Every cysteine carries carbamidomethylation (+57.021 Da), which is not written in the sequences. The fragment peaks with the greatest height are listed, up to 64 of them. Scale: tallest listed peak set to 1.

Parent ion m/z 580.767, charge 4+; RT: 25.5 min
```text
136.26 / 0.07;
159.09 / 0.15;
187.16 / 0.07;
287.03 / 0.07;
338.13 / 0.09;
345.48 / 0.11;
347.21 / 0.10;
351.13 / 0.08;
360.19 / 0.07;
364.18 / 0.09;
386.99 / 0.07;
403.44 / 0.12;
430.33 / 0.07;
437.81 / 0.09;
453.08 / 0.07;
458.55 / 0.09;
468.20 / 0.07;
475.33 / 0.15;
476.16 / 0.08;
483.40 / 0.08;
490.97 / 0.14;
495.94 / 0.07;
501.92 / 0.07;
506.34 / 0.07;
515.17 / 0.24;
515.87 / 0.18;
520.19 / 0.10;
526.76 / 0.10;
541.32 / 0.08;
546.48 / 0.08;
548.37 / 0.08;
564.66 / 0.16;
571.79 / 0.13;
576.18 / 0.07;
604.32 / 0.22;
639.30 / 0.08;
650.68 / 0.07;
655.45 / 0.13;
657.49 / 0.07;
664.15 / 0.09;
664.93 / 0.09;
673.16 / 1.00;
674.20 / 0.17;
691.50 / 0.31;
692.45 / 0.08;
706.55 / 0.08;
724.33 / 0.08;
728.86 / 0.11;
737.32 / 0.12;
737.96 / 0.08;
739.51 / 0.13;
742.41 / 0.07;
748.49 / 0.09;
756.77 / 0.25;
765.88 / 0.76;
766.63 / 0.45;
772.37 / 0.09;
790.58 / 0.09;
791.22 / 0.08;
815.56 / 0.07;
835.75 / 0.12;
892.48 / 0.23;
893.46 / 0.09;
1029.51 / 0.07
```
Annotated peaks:
673.16: y13 2+
765.88: y15 2+
691.50: b6
892.48: y9
604.32: b5
475.33: y4 or b4
737.32: y14 2+
893.46: y9 13C
790.58: b7
748.49: y7
546.48: b10 2+ or y5
692.45: b6 13C
360.19: y3
815.56: y16 2+
1029.51: y10
Ranked matches:
#1 KQFAESVGEN[Deamidated]TVHGSDSADNAR (0.95)
Calculated monoisotopic mass: 2319.0363 Da; Backbone bonds with an ion: 9 of 21; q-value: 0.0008; Protein's organism: Methylorubrum extorquens; Observed mass: 2319.039 Da; Residues whose order the peaks leave open: K1-E5, N10-V12, G14-S15, D16-D19, N20-R22

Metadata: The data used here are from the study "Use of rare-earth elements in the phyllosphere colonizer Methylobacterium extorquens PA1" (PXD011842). Biological source: Methylorubrum extorquens PA1. Experimental condition: strain: PA1; material: bacterial cells. The proteins underwent trypsin digestion. The fragmentation method was HCD, and the measurements were made on Orbitrap Fusion. Fragment masses are of low resolution, good to about 0.5 m/z.